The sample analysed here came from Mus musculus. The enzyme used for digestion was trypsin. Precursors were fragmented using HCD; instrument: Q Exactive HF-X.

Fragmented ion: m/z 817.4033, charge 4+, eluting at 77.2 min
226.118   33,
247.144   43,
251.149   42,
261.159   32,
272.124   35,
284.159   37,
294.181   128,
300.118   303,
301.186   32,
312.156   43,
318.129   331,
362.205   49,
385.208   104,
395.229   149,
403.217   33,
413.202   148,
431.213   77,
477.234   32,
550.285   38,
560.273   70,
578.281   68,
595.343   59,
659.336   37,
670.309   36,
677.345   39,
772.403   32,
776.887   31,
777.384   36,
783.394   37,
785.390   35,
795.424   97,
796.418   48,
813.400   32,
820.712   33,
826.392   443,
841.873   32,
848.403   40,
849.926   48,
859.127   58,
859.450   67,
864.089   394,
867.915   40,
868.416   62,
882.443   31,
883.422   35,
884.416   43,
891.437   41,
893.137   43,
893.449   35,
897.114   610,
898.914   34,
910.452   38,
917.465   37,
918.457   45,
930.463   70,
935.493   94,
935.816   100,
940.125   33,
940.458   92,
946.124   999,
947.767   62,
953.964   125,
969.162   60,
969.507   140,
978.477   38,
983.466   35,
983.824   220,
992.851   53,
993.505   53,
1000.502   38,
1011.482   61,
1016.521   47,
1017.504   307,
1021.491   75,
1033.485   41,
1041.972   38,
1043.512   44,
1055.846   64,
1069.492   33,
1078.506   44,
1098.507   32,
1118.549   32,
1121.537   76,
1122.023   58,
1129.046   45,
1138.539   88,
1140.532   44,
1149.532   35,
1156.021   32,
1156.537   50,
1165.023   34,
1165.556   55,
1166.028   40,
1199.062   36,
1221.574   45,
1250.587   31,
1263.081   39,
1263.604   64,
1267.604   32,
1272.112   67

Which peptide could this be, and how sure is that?
TDTLFVLPSRDDATPVRDEPMDAESITFK
Estimated confidence: very high

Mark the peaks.
946.124 y25(3+)
897.114 y24(3+)
826.392 y22(3+)
864.089 y23(3+)
318.129 b3
1017.504 y27(3+)
300.118 b3-H2O
983.824 y26(3+)
395.229 y3
413.202 b4-H2O
294.181 y2
953.964 y17(2+)
795.424 y7
1138.539 y10
431.213 b4
1121.537 y10-NH3
560.273 b5-H2O
578.281 b5
1272.112 b23(2+)
1055.846 y28(3+)
1263.604 b23-NH3(2+)
868.416 y15(2+) isotope
1011.482 y18(2+)
595.343 y5
362.205 internal TLF
918.457 y16(2+)
247.144 internal FV
891.437 b24(3+)
848.403 b23(3+)
867.915 y15(2+)
1263.081 b23-H2O(2+)
677.345 b6
910.452 y8
550.285 a5
1000.502 b18(2+)
659.336 b6-H2O
403.217 a4
1267.604 y11
261.159 internal LF
477.234 internal DTLF

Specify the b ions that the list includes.
b3, b4, b5, b6, b18, b23 and b24.

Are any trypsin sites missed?
The enzyme failed to cut after R10 and R17, giving a count of 2.

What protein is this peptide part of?
E3 ubiquitin-protein ligase RBBP6 (Rbbp6, P97868), residues 972 to 1000.